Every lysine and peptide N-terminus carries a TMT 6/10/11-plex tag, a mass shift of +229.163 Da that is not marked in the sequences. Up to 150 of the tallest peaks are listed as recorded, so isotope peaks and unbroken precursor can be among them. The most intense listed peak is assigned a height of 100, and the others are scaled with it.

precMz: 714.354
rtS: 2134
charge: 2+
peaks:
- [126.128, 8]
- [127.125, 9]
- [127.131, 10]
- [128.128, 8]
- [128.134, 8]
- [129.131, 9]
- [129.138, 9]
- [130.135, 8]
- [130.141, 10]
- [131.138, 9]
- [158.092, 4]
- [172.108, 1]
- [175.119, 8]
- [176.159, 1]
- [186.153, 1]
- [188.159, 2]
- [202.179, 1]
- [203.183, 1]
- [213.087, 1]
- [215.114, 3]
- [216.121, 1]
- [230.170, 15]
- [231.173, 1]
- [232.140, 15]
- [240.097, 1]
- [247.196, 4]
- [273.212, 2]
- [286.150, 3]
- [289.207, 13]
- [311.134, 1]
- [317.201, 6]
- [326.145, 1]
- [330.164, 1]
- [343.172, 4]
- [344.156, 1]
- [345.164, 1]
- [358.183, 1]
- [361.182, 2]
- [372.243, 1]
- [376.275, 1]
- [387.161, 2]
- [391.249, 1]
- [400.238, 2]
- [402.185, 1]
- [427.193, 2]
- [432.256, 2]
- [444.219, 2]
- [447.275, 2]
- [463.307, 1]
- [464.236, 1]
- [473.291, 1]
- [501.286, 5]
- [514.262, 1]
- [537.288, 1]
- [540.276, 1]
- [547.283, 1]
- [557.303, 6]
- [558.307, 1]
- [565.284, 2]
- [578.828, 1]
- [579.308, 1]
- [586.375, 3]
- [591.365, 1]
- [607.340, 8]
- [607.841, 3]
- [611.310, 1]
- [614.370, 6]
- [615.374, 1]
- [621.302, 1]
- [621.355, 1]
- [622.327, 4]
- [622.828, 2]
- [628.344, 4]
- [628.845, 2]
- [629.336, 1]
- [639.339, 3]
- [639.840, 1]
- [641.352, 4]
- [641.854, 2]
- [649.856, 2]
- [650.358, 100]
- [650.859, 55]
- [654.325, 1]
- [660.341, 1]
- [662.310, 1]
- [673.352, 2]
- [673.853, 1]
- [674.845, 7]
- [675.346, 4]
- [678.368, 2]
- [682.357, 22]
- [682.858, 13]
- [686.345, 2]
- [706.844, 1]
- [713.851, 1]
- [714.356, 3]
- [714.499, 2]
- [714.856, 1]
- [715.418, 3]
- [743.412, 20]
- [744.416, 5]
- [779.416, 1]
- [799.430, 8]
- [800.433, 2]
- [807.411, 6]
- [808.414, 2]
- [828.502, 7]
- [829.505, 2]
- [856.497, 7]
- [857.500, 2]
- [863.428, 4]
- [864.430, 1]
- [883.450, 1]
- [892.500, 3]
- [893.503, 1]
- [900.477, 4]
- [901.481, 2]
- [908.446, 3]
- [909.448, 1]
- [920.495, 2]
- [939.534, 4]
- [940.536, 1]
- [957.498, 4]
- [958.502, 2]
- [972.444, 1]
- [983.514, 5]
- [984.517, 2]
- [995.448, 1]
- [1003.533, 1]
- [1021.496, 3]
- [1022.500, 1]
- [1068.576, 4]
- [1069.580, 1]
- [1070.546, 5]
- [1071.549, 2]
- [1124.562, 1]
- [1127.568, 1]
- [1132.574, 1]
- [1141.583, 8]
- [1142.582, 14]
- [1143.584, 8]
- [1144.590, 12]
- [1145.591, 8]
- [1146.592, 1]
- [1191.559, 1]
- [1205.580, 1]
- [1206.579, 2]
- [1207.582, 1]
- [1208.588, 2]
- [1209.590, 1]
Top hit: SM(ox)TIEIM(ox)EGR (confident)
Formula: C55[13C]4H103N14[15N]O21S2
Share of listed intensity explained: 45%
Bond coverage: 9 of 9
Protein match: Succinate dehydrogenase [ubiquinone] flavoprotein subunit, mitochondrial (SdhA, Q94523)
Protein positions: 343-352
Species: Drosophila melanogaster
Neutral mass: 1426.693 Da
Residues whose order the peaks leave open: none
What each peak is: 126.128 reporter ion, 127.125 reporter ion, 127.131 reporter ion, 128.128 reporter ion, 128.134 reporter ion, 129.131 reporter ion, 129.138 reporter ion, 130.135 reporter ion, 130.141 reporter ion, 131.138 reporter ion, 158.092 y1-NH3, 175.119 y1, 215.114 y2-NH3, 230.170 intact tag, 231.173 intact tag M+1, 232.140 y2, 289.207 a1, 317.201 b1, 343.172 y3-H2O, 344.156 y3-NH3, 361.182 y3, 400.238 b2-CH4SO, 444.219 y4-CH4SO, 464.236 b2, 501.286 b3-CH4SO, 537.288 a3, 557.303 y5-CH4SO, 558.307 y5-CH4SO M+1, 565.284 b3, 614.370 b4-CH4SO, 615.374 b4-CH4SO M+1, 621.302 y5, 678.368 b4, 682.357 prec-CH4SO^2, 682.858 prec-CH4SO^2 M+1, 686.345 y6-CH4SO, 714.356 prec^2, 714.856 prec^2 M+1, 743.412 b5-CH4SO, 744.416 b5-CH4SO M+1, 779.416 a5, 799.430 y7-CH4SO, 800.433 y7-CH4SO M+1, 807.411 b5, 808.414 b5 M+1, 856.497 b6-CH4SO, 857.500 b6-CH4SO M+1, 863.428 y7, 864.430 y7 M+1, 892.500 a6, 893.503 a6 M+1, 900.477 y8-CH4SO, 901.481 y8-CH4SO M+1, 920.495 b6, 1003.533 b7-CH4SO, 1132.574 b8-CH4SO

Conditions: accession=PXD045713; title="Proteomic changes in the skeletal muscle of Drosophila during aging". Species: Drosophila melanogaster. Sample details: run type: fraction series; strain: w1118; material: thorax (skeletal muscle), male; mixed conditions: age 1 week and 8 weeks; fraction: 2. Proteins were proteolysed with trypsin. Measured on Orbitrap Fusion (HCD).